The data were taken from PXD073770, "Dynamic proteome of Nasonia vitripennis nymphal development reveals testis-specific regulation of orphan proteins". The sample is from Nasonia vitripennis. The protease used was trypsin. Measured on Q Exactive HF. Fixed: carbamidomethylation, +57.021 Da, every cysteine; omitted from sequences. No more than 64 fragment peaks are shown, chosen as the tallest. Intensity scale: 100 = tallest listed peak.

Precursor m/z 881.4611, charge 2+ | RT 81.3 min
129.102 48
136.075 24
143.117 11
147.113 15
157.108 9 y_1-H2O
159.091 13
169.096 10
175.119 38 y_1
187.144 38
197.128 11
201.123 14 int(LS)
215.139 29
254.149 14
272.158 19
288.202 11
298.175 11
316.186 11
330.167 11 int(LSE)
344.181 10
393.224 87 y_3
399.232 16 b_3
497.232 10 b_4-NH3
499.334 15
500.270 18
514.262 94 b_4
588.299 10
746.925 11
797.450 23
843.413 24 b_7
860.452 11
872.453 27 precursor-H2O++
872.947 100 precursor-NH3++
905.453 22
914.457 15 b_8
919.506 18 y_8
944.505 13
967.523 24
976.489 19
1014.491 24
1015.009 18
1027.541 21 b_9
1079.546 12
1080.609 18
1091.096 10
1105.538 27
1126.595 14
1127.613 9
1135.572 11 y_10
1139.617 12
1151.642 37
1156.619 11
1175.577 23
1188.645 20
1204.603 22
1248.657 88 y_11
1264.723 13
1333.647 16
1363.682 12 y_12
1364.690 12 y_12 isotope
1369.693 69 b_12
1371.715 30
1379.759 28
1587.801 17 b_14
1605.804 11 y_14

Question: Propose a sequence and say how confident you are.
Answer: RLEDLSEAIVQDFAR
How sure: very strong, 99%

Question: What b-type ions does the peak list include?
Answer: b3, b4, b7, b8, b9, b12 and b14.